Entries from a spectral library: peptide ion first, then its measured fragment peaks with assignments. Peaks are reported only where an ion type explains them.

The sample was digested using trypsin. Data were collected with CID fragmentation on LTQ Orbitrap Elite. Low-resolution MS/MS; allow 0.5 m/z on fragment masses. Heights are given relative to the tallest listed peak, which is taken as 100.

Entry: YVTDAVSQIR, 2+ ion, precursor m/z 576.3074
(235.07, 19.3) [a2]
(263.02, 19.6) [b2]
(288.19, 6.6) [y2]
(364.25, 6.9) [b3]
(416.26, 10.5) [y3]
(461.16, 3.8) [b4-H2O]
(479.28, 5.9) [b4]
(503.31, 53.5) [y4]
(550.37, 12.6) [b5]
(567.10, 100.0) [precursor-H2O++]
(602.40, 25.3) [y5]
(621.34, 4.2) [a6]
(631.26, 7.6) [b6-H2O]
(649.33, 17.8) [b6]
(673.48, 13.8) [y6]
(736.39, 6.7) [b7]
(788.48, 17.1) [y7]
(847.48, 9.0) [b8-NH3]
(848.44, 4.1) [b8-NH3 isotope]
(889.49, 95.9) [y8]
(977.47, 7.1) [b9]
Probability correct: 99%

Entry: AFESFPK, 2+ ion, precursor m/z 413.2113
(120.01, 5.8) [immonium F]
(191.07, 24.0) [a2]
(219.05, 24.2) [b2]
(244.14, 4.2) [y2]
(348.19, 4.7) [b3]
(377.69, 9.0) [y6++]
(404.03, 39.1) [precursor-H2O++]
(478.34, 19.9) [y4]
(564.14, 3.1) [b5-H2O]
(582.39, 2.1) [b5]
(589.40, 2.7) [y5-H2O]
(607.38, 100.0) [y5]
(608.34, 1.3) [y5 isotope]
(754.52, 2.3) [y6]
Probability correct: 95%

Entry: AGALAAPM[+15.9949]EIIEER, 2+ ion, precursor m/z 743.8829
(285.23, 3.6) [a4]
(313.16, 4.0) [b4]
(384.23, 10.7) [b5]
(427.36, 5.2) [a6]
(433.19, 5.2) [y3]
(437.30, 4.8) [b6-H2O]
(455.26, 15.1) [b6]
(516.78, 8.4) [y8++]
(644.46, 10.6) [y11++]
(699.52, 9.7) [y13-H2O++ or b8]
(788.52, 3.0) [y6]
(935.49, 4.1) [y7]
(941.53, 6.8) [b10]
(1032.51, 100.0) [y8]
(1033.51, 5.6) [y8 isotope]
(1054.55, 4.4) [b11]
(1103.51, 39.5) [y9]
(1104.43, 4.2) [y9 isotope]
(1174.56, 18.9) [y10]
Probability correct: 99%